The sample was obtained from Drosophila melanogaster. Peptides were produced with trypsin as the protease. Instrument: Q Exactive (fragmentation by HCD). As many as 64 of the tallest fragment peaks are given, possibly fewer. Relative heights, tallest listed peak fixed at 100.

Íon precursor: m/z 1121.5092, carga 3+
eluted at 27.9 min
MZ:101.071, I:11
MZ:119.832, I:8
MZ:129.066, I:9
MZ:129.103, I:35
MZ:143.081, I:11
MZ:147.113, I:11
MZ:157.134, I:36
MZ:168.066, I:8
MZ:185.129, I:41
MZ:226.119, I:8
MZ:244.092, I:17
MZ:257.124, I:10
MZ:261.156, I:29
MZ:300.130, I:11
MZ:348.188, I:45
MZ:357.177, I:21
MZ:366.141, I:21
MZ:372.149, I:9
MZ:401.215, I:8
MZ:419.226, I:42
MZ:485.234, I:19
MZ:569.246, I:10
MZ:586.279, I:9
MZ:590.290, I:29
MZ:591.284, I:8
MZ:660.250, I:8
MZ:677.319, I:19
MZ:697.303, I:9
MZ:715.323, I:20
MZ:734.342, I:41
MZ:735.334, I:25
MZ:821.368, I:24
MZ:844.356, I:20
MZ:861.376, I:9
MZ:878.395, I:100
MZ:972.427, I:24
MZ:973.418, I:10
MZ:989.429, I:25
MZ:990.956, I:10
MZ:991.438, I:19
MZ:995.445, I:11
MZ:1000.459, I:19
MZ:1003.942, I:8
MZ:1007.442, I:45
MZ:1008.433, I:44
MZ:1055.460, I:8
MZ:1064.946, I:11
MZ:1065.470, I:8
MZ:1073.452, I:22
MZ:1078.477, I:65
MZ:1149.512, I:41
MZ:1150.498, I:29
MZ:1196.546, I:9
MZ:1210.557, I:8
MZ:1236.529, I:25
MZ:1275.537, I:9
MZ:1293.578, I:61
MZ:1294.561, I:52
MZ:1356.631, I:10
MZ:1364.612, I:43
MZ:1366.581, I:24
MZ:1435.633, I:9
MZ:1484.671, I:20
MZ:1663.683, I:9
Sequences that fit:
  LAGDQTEEQKQQQGSAGGNAAGSAAEGSGSGNASNK | 99%
Modified residues: none | Elemental formula: C130H212N46O59 | Monoisotopic mass: 3361.5003 Da | Precursor mass error: +1.6 ppm | Intensity explained: 74% | Source protein: Coatomer subunit beta (betaCOP, P45437) | Residues: 492-527 | Taxon: Drosophila melanogaster | Order not fixed by the main ion series: L1-A2, G3-D4, K10-Q12, Q13-N19, G31-N32
Fragment matches:
immonium Q: 101.07
int. AG: 129.07
y1-18: 129.10
int. AA: 143.08
y1: 147.11
a2: 157.13
b2: 185.13
int. DQ: 244.09
int. QQ: 257.12
y2: 261.16
int. AGGN: 300.13
y3: 348.19
b4: 357.18
int. AGDQ: 372.15
y4-18: 401.22
y4: 419.23
b5: 485.23
b6: 586.28
y6: 590.29
y7: 677.32
b7-18: 697.30
b7: 715.32
y8: 734.34
y9: 821.37
b8: 844.36
y10-17: 861.38
y10: 878.40
b9: 972.43
y11-18: 989.43
b20-18^2: 990.96
b20-17^2: 991.44
y24^2: 1003.94
y11: 1007.44
b22-17^2: 1055.46
y12: 1078.48
y13: 1149.51
b11-18: 1210.56
y14: 1236.53
y15-18: 1275.54
y15: 1293.58
b12: 1356.63
y16: 1364.61
y17: 1435.63